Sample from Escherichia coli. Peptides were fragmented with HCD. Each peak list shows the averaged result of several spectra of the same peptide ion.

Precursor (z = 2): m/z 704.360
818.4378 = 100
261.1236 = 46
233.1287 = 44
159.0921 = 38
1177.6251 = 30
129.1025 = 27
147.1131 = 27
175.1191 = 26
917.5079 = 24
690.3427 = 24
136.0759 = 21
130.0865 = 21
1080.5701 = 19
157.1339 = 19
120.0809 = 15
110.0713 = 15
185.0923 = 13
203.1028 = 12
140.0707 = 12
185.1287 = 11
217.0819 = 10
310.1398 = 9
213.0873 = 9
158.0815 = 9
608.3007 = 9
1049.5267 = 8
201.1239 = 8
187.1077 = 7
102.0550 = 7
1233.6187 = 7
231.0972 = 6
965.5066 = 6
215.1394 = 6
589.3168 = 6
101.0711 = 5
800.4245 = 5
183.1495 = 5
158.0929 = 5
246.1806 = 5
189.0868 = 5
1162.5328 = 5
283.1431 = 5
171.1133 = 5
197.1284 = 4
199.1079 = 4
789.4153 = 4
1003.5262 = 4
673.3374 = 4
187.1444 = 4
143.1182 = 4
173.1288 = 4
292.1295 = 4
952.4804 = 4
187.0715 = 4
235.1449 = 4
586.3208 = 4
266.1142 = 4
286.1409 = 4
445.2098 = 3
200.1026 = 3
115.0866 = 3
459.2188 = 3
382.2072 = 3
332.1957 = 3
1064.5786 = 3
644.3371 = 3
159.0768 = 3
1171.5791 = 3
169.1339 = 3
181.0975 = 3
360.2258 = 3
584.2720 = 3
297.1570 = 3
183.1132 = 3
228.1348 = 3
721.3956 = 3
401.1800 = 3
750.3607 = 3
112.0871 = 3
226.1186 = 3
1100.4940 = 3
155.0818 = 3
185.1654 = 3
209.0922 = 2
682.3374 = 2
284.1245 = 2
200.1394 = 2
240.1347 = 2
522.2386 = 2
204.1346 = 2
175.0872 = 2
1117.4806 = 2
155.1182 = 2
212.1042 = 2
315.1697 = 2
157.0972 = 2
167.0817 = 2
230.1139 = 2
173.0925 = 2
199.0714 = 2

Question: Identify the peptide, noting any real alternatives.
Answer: {"ETPYVPIPEGGVK with a sodium ion in place of a proton (+21.982 Da) (unlocalised)": 0.99}

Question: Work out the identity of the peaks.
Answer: a1 102.0550 | y1-H2O 129.1025 | y1-NH3 130.0865 | imm. Y 136.0759 | y1 147.1131 | a2 203.1028 | b2-H2O 213.0873 | b2 231.0972 | y2 246.1806 | b3-H2O 310.1398 | y4 360.2258 | int(PIPE(+21.98)) 459.2188 | y11²⁺ 589.3168 | y6 608.3007 | y7 721.3956 | b7 800.4245 | y8 818.4378 | y9 917.5079 | y10 1080.5701 | b11 1162.5328 | y11 1177.6251

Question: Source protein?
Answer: Pyruvate/proton symporter BtsT (btsT, P39396), residues 699 to 711.

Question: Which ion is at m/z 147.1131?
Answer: The m/z 147.1131 peak is y1, meaning the last residue (K), charge 1+.